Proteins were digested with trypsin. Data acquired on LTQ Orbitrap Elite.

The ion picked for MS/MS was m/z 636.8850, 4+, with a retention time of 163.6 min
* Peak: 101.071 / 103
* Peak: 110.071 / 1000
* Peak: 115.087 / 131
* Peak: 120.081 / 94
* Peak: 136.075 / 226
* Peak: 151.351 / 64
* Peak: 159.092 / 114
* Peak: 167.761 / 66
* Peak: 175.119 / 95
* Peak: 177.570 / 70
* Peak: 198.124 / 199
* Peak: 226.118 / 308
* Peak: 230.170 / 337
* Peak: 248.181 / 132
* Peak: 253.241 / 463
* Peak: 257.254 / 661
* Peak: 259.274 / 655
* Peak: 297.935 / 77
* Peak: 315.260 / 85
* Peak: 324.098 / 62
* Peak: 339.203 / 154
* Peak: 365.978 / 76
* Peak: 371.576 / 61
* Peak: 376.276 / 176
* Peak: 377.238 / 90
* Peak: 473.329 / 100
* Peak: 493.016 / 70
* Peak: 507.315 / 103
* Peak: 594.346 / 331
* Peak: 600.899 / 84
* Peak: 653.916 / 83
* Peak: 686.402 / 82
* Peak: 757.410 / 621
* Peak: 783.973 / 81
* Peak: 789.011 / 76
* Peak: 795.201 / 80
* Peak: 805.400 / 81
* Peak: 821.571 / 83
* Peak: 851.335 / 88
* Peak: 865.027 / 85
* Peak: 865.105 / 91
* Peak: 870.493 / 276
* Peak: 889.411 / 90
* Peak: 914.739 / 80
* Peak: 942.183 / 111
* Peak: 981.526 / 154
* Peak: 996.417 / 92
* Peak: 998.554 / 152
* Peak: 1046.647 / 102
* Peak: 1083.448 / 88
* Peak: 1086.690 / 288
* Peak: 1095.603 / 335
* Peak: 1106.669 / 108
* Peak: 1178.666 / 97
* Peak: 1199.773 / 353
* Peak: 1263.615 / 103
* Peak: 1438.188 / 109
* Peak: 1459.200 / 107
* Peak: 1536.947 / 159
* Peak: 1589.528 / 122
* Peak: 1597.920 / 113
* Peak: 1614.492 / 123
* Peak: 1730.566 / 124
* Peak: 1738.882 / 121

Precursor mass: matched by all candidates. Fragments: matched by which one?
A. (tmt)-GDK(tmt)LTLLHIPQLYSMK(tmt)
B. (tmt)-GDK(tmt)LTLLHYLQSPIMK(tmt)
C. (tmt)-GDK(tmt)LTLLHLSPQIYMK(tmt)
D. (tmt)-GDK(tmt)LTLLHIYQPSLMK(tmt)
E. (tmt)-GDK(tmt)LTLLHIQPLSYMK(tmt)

A, which is (tmt)-GDK(tmt)LTLLHIPQLYSMK(tmt).

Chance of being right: 99%
Matched peaks: imm H = 110.071, y(4) = 757.410, b(7) = 1199.773, cleaved tag = 230.170, y(7) = 1095.603, y(3) = 594.346, b(6) = 1086.690, y(5) = 870.493, imm Y = 136.075, y(1) = 376.276, int IPQ = 339.203, y(6)-NH3 = 981.526, y(6) = 998.554, y(2) = 507.315, imm Q = 101.071